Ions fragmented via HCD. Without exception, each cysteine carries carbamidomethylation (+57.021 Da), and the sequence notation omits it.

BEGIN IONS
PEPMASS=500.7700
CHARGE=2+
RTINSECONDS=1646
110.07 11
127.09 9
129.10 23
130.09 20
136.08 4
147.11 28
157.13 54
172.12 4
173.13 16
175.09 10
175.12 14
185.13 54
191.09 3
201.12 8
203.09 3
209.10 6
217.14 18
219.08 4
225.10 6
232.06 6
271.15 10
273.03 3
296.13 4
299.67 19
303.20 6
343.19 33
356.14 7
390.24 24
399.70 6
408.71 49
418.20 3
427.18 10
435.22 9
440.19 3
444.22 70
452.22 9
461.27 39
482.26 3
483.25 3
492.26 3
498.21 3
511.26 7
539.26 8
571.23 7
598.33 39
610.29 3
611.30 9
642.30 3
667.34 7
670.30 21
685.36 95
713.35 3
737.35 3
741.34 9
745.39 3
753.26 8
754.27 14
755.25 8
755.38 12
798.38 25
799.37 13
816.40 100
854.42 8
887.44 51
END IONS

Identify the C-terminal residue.
K, that is, lysine.

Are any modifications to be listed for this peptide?
No modification to report.

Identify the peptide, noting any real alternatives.
LAMSHASGVK (90%)

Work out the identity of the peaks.
147.11 y1, 303.20 y3, 390.24 y4, 461.27 y5, 598.33 y6, 299.67 y6(2+), 685.36 y7, 343.19 y7(2+), 816.40 y8, 408.71 y8(2+), 887.44 y9, 444.22 y9(2+), 185.13 b2, 611.30 b6, 854.42 b9, 129.10 y1-H2O, 130.09 y1-NH3, 799.37 y8-NH3, 399.70 y8-H2O(2+), 435.22 y9-H2O(2+), 737.35 b8-H2O, 157.13 a2, 175.09 internal-AM-CO, 191.09 internal-MS-CO, 203.09 internal-AM, 209.10 internal-HA, 219.08 internal-MS, 225.10 internal-SH, 296.13 internal-SHA, 356.14 internal-MSH, 427.18 internal-AMSH, 110.07 imm(H)